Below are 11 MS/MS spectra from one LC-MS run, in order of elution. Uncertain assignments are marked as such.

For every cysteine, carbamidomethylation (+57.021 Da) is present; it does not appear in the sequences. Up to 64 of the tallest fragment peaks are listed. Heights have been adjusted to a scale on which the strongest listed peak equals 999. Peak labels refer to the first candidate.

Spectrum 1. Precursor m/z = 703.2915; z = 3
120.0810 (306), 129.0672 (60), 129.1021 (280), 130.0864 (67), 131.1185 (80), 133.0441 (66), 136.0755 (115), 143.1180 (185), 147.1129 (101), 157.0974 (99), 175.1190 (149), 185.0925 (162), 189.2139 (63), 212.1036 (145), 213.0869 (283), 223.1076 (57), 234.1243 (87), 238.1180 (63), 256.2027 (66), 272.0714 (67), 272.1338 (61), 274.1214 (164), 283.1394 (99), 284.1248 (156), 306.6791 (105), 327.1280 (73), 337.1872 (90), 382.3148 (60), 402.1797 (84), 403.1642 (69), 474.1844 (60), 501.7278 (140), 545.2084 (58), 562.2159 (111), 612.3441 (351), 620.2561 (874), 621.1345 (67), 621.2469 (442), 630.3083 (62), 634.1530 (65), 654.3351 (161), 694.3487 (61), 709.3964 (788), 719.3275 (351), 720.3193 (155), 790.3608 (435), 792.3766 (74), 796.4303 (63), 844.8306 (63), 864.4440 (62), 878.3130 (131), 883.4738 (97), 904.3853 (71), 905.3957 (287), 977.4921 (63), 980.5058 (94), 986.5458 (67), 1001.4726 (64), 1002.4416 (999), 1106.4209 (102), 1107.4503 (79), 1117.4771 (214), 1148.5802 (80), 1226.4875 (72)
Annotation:
- y1 +R, 175.1190
- y5, 620.2561
- y6 +V, 719.3275
- y7 +A, 790.3608
- y8 +N[Deamidated], 905.3957
- y9 +P, 1002.4416
- y9++, 501.7278
- y10 +D, 1117.4771
- b2 +LC, 274.1214
- b3 +Q, 402.1797
- b4 +C, 562.2159
- b7 +SDN, 878.3130
- b9 +ID, 1106.4209
- y2-NH3, 272.1338
- y15-H2O++, 844.8306
- int(VG-CO), 129.1021
- int(VG), 157.0974
- int(DP-CO), 185.0925
- int(DP), 213.0869
- int(PN[Deamidated]A), 284.1248
- C(cam) immonium, 133.0441
Likeliest peptide: LCQCSDNIDPN[Deamidated]AVGNCNR [0.99]
Molecular formula: C80H130N28O33S3
Intensity explained: 50%
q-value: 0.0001

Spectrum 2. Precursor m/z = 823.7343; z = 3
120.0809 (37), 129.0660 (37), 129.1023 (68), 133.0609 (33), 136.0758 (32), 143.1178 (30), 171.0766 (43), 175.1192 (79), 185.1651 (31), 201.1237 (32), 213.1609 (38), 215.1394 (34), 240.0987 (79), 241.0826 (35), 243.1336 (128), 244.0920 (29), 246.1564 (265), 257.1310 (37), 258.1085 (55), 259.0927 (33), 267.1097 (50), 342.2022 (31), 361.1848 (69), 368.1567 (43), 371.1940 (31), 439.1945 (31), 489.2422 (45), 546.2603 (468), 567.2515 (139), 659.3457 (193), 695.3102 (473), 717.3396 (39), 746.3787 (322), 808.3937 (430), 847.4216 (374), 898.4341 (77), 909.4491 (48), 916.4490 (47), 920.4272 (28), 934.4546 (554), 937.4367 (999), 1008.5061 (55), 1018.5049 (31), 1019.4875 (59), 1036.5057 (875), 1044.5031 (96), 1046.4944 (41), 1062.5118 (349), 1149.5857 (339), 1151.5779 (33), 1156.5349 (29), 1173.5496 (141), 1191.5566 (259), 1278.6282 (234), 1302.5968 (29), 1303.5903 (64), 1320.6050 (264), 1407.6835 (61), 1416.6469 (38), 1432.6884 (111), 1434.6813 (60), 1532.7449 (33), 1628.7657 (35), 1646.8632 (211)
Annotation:
- y1 +R, 175.1192
- y2 +A, 246.1564
- y3 +D, 361.1848
- y4 +Q, 489.2422
- y5 +G, 546.2603
- y6 +L, 659.3457
- y7 +S, 746.3787
- y8 +T, 847.4216
- y9 +S, 934.4546
- y10 +Q, 1062.5118
- y11 +Q[Deamidated], 1191.5566
- y12 +E, 1320.6050
- y13++ +L, 717.3396
- y14 +V, 1532.7449
- b2 +HE, 267.1097
- b3 +T, 368.1567
- b4 +A, 439.1945
- b5 +Q, 567.2515
- b6 +Q, 695.3102
- b7 +L, 808.3937
- b8 +E, 937.4367
- b9 +V, 1036.5057
- b10 +L, 1149.5857
- b11 +E, 1278.6282
- b12 +Q[Deamidated], 1407.6835
- y9-H2O, 916.4490
- y10-H2O, 1044.5031
- y11-H2O, 1173.5496
- y12-H2O, 1302.5968
- y12-NH3, 1303.5903
- y13-NH3, 1416.6469
- b9-H2O, 1018.5049
- b9-NH3, 1019.4875
- b19-NH3++, 1046.4944
- a9, 1008.5061
- int(VL-CO), 185.1651
- int(SL), 201.1237
- int(VL), 213.1609
- int(LE-CO), 215.1394
- int(EQ[Deamidated]-H2O), 241.0826
- int(LE), 243.1336
- int(QD), 244.0920
- int(Q[Deamidated]Q), 258.1085
- int(EQ[Deamidated]), 259.0927
- int(LEV), 342.2022
- int(QLE), 371.1940
Likeliest peptide: HETAQQLEVLEQ[Deamidated]QSTSLGQDAR [0.99]
Molecular formula: C101H165N31O41
Intensity explained: 89%
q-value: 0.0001

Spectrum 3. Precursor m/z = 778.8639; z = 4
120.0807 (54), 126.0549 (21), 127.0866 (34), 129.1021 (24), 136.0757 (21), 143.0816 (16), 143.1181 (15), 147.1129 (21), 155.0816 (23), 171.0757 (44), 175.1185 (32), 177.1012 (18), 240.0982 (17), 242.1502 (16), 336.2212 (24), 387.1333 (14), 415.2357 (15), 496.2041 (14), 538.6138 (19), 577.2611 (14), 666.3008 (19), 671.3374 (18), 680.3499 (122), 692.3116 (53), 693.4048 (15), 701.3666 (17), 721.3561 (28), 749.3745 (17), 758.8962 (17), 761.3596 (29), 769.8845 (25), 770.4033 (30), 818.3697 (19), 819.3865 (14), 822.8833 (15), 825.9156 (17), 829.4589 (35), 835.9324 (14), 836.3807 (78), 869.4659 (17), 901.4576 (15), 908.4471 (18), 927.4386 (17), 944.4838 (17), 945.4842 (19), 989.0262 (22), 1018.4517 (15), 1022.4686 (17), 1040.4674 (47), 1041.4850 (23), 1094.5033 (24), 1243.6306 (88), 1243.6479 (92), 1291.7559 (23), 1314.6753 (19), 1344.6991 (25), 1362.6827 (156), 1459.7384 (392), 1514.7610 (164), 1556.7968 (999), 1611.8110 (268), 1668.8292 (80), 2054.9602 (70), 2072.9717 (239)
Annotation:
- y1 +R, 175.1185
- y7, 829.4589
- y7++, 415.2357
- y8 +D, 944.4838
- y11 +P[Oxidation]SV, 1243.6479
- y12 +T, 1344.6991
- y13++ +G, 701.3666
- y14 +P[Oxidation], 1514.7610
- y15 +P, 1611.8110
- y16 +G, 1668.8292
- y17++ +M[Oxidation], 908.4471
- y20 +P[Oxidation]GS, 2072.9717
- b11, 1040.4674
- y14-NH3++, 749.3745
- y16-H2O++, 825.9156
- y20-H2O, 2054.9602
- b11-H2O, 1022.4686
- a2, 177.1012
- int(P[Oxidation]P[Oxidation]GPD), 496.2041
- F immonium, 120.0807
- y8 isotope, 945.4842
Likeliest peptide: GFP[Oxidation]GP[Oxidation]P[Oxidation]GPDGLP[Oxidation]GSM[Oxidation]GPP[Oxidation]GTP[Oxidation]SVDHGFLVTR [0.15]; alternatively GFP[Oxidation]GPP[Oxidation]GP[Oxidation]DGLP[Oxidation]GSM[Oxidation]GPP[Oxidation]GTP[Oxidation]SVDHGFLVTR [0.15]

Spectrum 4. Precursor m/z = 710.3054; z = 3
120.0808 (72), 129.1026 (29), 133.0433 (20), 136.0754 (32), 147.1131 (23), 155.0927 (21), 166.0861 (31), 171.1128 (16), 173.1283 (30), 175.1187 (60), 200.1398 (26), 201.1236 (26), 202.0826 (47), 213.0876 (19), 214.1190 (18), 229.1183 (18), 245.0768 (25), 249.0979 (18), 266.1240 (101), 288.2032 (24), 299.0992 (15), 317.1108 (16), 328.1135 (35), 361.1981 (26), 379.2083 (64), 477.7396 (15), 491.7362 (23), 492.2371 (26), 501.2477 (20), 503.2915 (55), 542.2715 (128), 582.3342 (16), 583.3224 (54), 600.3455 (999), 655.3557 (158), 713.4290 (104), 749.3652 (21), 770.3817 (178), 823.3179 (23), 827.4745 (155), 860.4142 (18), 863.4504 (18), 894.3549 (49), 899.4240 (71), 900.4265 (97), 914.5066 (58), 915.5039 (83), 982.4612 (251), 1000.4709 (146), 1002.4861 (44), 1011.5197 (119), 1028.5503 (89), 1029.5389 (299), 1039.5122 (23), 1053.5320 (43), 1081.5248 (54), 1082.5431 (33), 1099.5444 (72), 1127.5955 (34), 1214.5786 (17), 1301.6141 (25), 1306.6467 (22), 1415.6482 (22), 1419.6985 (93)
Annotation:
- y1 +F, 166.0861
- b2 +HQ, 266.1240
- b7, 823.3179
- b8 +A, 894.3549
- b2-NH3, 249.0979
- F immonium, 120.0808
- C(cam) immonium, 133.0433
Likeliest peptide: HQGPCDQAPSPCLGVQCAF [0.60]

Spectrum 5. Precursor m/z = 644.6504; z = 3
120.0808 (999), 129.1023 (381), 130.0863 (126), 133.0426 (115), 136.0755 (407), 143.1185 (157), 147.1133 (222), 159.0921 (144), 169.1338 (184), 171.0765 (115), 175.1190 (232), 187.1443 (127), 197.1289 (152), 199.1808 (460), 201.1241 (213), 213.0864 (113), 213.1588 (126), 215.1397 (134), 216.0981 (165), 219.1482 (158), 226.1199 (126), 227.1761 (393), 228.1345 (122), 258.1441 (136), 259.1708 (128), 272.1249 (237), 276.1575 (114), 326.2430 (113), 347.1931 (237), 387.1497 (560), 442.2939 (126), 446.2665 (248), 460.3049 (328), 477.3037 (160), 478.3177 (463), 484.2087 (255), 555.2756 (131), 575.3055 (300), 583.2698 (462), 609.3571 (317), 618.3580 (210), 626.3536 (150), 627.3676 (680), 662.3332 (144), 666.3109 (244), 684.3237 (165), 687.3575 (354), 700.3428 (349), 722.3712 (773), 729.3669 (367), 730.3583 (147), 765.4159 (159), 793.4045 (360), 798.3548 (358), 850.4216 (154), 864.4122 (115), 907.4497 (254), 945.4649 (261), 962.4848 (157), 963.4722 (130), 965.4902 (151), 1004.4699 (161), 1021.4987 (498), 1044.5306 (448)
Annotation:
- y1 +K, 147.1133
- y2 +E, 276.1575
- y3 +A, 347.1931
- y4 +V, 446.2665
- y5 +E, 575.3055
- y6 +F, 722.3712
- y7 +A, 793.4045
- y8 +N, 907.4497
- y9 +N, 1021.4987
- b2 +K[Formyl]D, 272.1249
- b3 +D, 387.1497
- b4 +P, 484.2087
- b5 +V, 583.2698
- b6 +T, 684.3237
- b7 +N, 798.3548
- y1-NH3, 130.0863
- y2-H2O, 258.1441
- y9-NH3, 1004.4699
- b6-H2O, 666.3109
- a1, 129.1023
- a5, 555.2756
- int(PV-CO), 169.1338
- int(PV), 197.1289
- int(VT), 201.1241
- int(DP), 213.0864
- int(TN), 216.0981
- int(NL), 228.1345
- F immonium, 120.0808
Likeliest peptide: K[Formyl]DDPVTNLNNAFEVAEK [0.75]; alternatively [Formyl]-KDDPVTNLNNAFEVAEK [0.15]

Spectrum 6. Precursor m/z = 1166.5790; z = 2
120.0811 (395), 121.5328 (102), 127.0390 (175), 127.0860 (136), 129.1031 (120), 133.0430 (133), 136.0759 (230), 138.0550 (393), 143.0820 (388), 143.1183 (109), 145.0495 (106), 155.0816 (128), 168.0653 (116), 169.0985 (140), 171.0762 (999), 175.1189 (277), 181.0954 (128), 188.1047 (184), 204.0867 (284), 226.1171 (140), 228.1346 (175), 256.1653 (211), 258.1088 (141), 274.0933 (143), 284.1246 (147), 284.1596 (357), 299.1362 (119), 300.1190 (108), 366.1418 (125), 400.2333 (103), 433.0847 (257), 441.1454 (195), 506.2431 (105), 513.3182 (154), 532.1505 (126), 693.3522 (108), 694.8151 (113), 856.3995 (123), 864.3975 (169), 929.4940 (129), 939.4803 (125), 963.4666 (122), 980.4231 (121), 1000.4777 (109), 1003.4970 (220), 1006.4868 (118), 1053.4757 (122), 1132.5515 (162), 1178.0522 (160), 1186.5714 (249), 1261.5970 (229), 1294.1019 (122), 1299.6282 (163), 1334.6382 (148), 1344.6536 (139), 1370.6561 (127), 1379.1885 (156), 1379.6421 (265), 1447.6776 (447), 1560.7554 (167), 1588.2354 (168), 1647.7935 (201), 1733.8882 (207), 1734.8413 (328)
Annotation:
- y1 +R, 175.1189
- y9, 1003.4970
- y10 +E, 1132.5515
- y11 +E, 1261.5970
- y12 +W, 1447.6776
- y13 +L, 1560.7554
- y14 +S, 1647.7935
- y15 +S, 1734.8413
- b2 +VQ, 228.1346
Likeliest peptide: VQEQLSSLWEENQALATQ[Deamidated]TR [0.30]; alternatively VQEQLSSLWEEN[Deamidated]QALATQTR [0.30]; alternatively VQEQLSSLWEENQ[Deamidated]ALATQTR [0.25]

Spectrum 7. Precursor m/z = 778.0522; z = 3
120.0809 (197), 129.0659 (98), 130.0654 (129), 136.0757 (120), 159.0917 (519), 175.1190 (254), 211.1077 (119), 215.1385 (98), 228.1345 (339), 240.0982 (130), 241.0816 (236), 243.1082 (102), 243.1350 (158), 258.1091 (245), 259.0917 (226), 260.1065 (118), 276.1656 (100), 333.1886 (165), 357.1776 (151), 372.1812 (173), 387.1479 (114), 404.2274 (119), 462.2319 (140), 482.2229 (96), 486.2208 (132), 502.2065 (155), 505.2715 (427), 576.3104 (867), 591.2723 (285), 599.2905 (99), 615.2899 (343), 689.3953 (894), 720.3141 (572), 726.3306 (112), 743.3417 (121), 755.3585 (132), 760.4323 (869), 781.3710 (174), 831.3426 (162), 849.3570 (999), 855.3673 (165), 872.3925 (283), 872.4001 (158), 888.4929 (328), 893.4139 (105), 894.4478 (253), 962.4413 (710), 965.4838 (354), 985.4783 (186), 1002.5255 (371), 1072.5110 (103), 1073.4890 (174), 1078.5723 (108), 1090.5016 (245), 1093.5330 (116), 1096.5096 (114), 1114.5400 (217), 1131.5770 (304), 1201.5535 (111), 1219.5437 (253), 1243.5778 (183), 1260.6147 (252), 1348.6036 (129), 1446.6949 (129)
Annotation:
- y1 +R, 175.1190
- y2 +T, 276.1656
- y3 +Q, 404.2274
- y4 +T, 505.2715
- y5 +A, 576.3104
- y6 +L, 689.3953
- y7 +A, 760.4323
- y8 +Q, 888.4929
- y9 +N, 1002.5255
- y10 +E, 1131.5770
- y11 +E, 1260.6147
- y12 +W, 1446.6949
- b2 +VQ, 228.1345
- b3 +E, 357.1776
- b4 +Q[Deamidated], 486.2208
- y10-NH3, 1114.5400
- y11-NH3, 1243.5778
- b2-NH3, 211.1077
- b7-H2O, 755.3585
- int(Q[Deamidated]L-CO), 215.1385
- int(QE-H2O), 240.0982
- int(EQ[Deamidated]-H2O), 241.0816
- int(NQ), 243.1082
- int(Q[Deamidated]L), 243.1350
- int(QE), 258.1091
- int(EQ[Deamidated]), 259.0917
- W immonium, 159.0917
Likeliest peptide: VQEQ[Deamidated]LSSLWEENQALATQTR [0.99]
Molecular formula: C99H158N28O37
Intensity explained: 50%
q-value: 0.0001

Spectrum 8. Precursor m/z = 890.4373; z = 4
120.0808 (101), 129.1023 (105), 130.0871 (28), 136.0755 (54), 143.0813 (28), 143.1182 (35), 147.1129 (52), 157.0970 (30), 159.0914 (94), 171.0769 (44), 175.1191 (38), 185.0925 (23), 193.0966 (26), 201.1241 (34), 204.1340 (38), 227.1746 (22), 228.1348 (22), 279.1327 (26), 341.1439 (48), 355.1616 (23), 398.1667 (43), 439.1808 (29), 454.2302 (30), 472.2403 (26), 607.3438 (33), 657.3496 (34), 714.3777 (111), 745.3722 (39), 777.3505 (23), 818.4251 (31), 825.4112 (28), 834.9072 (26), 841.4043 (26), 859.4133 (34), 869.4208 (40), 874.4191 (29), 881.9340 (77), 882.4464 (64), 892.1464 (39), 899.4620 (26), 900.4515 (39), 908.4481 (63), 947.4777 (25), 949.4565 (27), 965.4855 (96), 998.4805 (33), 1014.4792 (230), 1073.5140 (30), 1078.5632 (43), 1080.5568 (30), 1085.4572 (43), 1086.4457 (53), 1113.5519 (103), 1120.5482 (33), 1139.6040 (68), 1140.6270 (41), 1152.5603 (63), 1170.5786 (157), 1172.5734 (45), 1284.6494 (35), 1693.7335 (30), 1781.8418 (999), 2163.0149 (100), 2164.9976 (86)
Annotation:
- y1 +K, 147.1129
- y2 +G, 204.1340
- y6, 657.3496
- y7 +G, 714.3777
- y9 +GQ, 899.4620
- y10 +N[Deamidated], 1014.4792
- y11 +V, 1113.5519
- y12 +G, 1170.5786
- y23++, 1120.5482
- b4, 472.2403
- b9, 965.4855
- b10 +I, 1078.5632
- b22, 2163.0149
- y1-H2O, 129.1023
- y1-NH3, 130.0871
- y8-NH3, 825.4112
- y9-NH3, 882.4464
- y12-H2O, 1152.5603
- b3-H2O, 355.1616
- b4-H2O, 454.2302
- b8-H2O, 818.4251
- b9-H2O, 947.4777
- b17-H2O++, 874.4191
- int(DAGP), 341.1439
- int(PGPLEI), 607.3438
Likeliest peptide: EDKVPGPLEIPSGMEDAGPGADIIGVN[Deamidated]GQGPNLEGK [0.85]
Molecular formula: C152H244N40O56S
Intensity explained: 38%

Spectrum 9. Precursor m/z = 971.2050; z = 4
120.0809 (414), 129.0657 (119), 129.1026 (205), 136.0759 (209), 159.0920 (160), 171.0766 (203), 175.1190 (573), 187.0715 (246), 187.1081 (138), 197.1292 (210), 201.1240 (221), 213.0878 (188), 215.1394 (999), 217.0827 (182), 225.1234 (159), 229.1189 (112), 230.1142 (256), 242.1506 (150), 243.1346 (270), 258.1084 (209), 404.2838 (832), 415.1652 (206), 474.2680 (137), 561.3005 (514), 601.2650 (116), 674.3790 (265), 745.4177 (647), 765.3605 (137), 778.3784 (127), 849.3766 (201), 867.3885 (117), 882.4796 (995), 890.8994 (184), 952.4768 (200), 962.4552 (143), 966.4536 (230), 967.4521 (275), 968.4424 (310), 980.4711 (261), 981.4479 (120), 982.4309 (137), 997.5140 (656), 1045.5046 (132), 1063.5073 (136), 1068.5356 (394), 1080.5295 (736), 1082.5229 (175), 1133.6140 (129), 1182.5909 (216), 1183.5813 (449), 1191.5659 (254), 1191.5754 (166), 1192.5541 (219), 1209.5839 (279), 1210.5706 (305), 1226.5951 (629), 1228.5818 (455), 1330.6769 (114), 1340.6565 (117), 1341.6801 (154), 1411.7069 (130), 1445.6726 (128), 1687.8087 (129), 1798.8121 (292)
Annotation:
- y1 +R, 175.1190
- y4 +GLE, 474.2680
- y5 +S, 561.3005
- y6 +L, 674.3790
- y7 +A, 745.4177
- y8 +H, 882.4796
- y9 +N[Deamidated], 997.5140
- y10 +A, 1068.5356
- y11 +N[Deamidated], 1183.5813
- b2 +EI, 243.1346
- b8, 867.3885
- b9 +L, 980.4711
- b11 +TQ, 1209.5839
- y16-H2O, 1798.8121
- b2-H2O, 225.1234
- b8-H2O, 849.3766
- b9-H2O, 962.4552
- b10-H2O, 1063.5073
- b11-H2O, 1191.5659
- b11-NH3, 1192.5541
- b22-H2O++, 1210.5706
- a2, 215.1394
- a9, 952.4768
- int(GE), 187.0715
- int(LS), 201.1240
- int(TD), 217.0827
- int(DL), 229.1189
- int(TQ), 230.1142
- int(QL), 242.1506
- int(GEA), 258.1084
- F immonium, 120.0809
Likeliest peptide: EIGEATEHLTQLEADLTDVQDENFN[Deamidated]AN[Deamidated]HALSGLER [0.30]; alternatively EIGEATEHLTQLEADLTDVQDEN[Deamidated]FNAN[Deamidated]HALSGLER [0.25]; alternatively EIGEATEHLTQLEADLTDVQ[Deamidated]DENFNAN[Deamidated]HALSGLER [0.20]; alternatively EIGEATEHLTQ[Deamidated]LEADLTDVQDENFNAN[Deamidated]HALSGLER [0.05]

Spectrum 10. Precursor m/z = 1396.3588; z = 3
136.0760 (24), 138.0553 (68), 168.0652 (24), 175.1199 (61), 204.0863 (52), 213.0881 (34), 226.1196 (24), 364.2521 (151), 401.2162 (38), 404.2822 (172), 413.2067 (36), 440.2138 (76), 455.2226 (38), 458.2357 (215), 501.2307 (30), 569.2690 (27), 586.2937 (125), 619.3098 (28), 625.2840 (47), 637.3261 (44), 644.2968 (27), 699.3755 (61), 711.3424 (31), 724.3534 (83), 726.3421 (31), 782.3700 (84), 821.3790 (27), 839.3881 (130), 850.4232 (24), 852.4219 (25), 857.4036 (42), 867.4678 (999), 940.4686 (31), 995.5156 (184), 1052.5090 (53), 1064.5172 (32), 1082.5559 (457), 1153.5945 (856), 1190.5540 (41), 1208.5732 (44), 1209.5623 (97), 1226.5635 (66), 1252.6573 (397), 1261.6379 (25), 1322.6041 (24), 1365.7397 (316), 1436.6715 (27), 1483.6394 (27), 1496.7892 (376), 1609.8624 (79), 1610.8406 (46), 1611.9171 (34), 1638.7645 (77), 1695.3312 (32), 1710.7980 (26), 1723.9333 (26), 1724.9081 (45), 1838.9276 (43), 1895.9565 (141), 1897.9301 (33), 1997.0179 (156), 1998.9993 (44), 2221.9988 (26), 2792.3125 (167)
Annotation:
- y1 +R, 175.1199
- y3 +PE, 401.2162
- y4 +G, 458.2357
- y5 +Q, 586.2937
- y6 +L, 699.3755
- y8 +PA, 867.4678
- y9 +Q, 995.5156
- y10 +S, 1082.5559
- y11 +A, 1153.5945
- y12 +V, 1252.6573
- y13 +L, 1365.7397
- y14 +M, 1496.7892
- y15 +I, 1609.8624
- y16 +N[Deamidated], 1724.9081
- y17 +N, 1838.9276
- y18 +G, 1895.9565
- y19 +T, 1997.0179
- b8, 857.4036
- b12, 1226.5635
- b16, 1638.7645
- y5-NH3, 569.2690
- b6-H2O, 711.3424
- b7-H2O, 782.3700
- b8-H2O, 839.3881
- b10-H2O, 1064.5172
- b12-H2O, 1208.5732
- b12-NH3, 1209.5623
- int(DP), 213.0881
- int(PQ), 226.1196
- int(PDVQ), 440.2138
- int(PLSDPD), 625.2840
- Y immonium, 136.0760
Likeliest peptide: YTLSYTAGPQGSPLSDPDVQITGNN[Deamidated]IMLVASQPALQGPER [0.65]; alternatively YTLSYTAGPQGSPLSDPDVQITGN[Deamidated]NIMLVASQPALQGPER [0.30]

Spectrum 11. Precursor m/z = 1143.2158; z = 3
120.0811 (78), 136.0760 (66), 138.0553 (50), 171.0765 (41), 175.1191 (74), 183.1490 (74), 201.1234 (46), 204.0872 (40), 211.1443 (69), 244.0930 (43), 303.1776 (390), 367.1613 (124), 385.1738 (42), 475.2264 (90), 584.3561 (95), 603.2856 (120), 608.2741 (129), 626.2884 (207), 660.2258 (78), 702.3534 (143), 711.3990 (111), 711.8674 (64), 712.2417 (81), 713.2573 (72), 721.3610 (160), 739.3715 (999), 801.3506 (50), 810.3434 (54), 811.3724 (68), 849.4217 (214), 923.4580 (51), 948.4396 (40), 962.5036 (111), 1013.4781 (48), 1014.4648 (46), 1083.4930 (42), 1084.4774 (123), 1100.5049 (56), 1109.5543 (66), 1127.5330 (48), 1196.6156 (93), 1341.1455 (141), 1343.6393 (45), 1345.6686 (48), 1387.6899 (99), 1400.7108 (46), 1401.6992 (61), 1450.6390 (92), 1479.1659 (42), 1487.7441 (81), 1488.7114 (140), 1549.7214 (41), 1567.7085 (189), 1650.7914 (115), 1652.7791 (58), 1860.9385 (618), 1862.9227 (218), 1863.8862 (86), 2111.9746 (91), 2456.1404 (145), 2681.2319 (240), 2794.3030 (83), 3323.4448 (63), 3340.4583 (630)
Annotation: none made
Likeliest peptide: no reliable match

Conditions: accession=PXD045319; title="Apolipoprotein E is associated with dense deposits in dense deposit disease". Source organism: Homo sapiens. Sample conditions: material: laser-microdissected glomeruli (FFPE kidney biopsy). The sample was digested using trypsin.